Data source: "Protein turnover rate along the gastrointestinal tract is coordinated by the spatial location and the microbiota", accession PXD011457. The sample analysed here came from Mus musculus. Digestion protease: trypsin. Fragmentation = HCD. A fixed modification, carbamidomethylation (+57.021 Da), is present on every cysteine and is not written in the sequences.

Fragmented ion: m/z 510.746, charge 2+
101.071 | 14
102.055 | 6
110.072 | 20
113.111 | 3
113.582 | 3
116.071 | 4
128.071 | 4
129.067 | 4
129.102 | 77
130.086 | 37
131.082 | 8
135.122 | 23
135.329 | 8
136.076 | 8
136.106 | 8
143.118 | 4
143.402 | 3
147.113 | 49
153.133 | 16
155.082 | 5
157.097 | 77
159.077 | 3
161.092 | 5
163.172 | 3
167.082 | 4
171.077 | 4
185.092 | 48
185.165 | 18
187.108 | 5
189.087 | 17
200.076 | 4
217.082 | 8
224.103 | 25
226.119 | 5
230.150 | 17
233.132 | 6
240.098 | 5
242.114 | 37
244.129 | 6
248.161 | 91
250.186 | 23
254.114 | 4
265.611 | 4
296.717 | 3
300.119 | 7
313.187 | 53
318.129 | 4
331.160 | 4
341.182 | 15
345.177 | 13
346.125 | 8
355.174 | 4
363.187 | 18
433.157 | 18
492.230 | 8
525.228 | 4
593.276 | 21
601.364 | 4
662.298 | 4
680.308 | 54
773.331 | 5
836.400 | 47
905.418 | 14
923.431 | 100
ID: PSGVSTEDTK (very high)
Modifications: none
Formula: C41H69N11O19
Calculated monoisotopic mass: 1019.4771 Da
Intensity explained: 81%
Cleavages seen: 9 of 9
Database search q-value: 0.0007
Source protein: Mitotic interactor and substrate of PLK1 (Misp, Q9D279)
Location: 415-424
Precursor neutral mass: 1019.477 Da
Residues whose order the peaks leave open: none
Peak identities:
101.071 | 14 [unknown]
102.055 | 6 [immonium E]
110.072 | 20 [unknown]
113.111 | 3 [unknown]
113.582 | 3 [unknown]
116.071 | 4 [unknown]
128.071 | 4 [unknown]
129.067 | 4 [unknown]
129.102 | 77 [y1-H2O]
130.086 | 37 [y1-NH3]
131.082 | 8 [unknown]
135.122 | 23 [unknown]
135.329 | 8 [unknown]
136.076 | 8 [unknown]
136.106 | 8 [unknown]
143.118 | 4 [unknown]
143.402 | 3 [unknown]
147.113 | 49 [y1]
153.133 | 16 [unknown]
155.082 | 5 [unknown]
157.097 | 77 [a2]
159.077 | 3 [unknown]
161.092 | 5 [ST-CO internal]
163.172 | 3 [unknown]
167.082 | 4 [b2-H2O]
171.077 | 4 [ST-H2O internal]
185.092 | 48 [b2]
185.165 | 18 [unknown]
187.108 | 5 [VS internal]
189.087 | 17 [ST internal]
200.076 | 4 [unknown]
217.082 | 8 [DT internal]
224.103 | 25 [b3-H2O]
226.119 | 5 [SGV-H2O internal]
230.150 | 17 [y2-H2O]
233.132 | 6 [unknown]
240.098 | 5 [unknown]
242.114 | 37 [b3]
244.129 | 6 [SGV internal]
248.161 | 91 [y2]
250.186 | 23 [unknown]
254.114 | 4 [unknown]
265.611 | 4 [unknown]
296.717 | 3 [unknown]
300.119 | 7 [STE-H2O internal]
313.187 | 53 [a4]
318.129 | 4 [STE internal]
331.160 | 4 [SGVS internal]
341.182 | 15 [b4]
345.177 | 13 [y3-H2O]
346.125 | 8 [TED internal]
355.174 | 4 [unknown]
363.187 | 18 [y3]
433.157 | 18 [STED internal]
492.230 | 8 [y4]
525.228 | 4 [unknown]
593.276 | 21 [y5]
601.364 | 4 [unknown]
662.298 | 4 [y6-H2O]
680.308 | 54 [y6]
773.331 | 5 [b8]
836.400 | 47 [y8]
905.418 | 14 [y9-H2O]
923.431 | 100 [y9]